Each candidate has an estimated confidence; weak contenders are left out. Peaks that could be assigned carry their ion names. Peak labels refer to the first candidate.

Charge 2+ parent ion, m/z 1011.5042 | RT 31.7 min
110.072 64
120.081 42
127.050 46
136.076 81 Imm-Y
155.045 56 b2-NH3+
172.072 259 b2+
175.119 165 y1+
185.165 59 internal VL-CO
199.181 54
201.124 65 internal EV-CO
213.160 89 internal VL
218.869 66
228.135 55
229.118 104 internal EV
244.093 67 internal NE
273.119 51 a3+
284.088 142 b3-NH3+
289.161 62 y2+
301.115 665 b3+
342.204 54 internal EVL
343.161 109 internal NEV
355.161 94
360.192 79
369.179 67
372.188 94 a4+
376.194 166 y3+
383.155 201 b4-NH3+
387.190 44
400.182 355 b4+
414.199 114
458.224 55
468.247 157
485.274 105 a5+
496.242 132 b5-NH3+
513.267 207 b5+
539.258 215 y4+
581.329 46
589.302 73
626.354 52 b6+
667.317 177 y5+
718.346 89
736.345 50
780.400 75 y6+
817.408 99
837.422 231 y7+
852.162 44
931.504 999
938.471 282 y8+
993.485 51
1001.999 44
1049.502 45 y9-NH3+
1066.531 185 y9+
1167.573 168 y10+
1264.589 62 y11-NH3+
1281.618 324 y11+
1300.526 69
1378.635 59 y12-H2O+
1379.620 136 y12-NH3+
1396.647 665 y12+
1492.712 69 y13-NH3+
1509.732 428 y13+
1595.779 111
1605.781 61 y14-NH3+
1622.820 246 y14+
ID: GNEVLIDNTQTGLQYSNR
Match confidence: 0.99
Theoretical neutral mass: 2020.9814 Da
Error: +6.2 ppm
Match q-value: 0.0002
Observed mass: 2020.994 Da

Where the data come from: The digestion used trypsin. Note that the instrument was Q Exactive.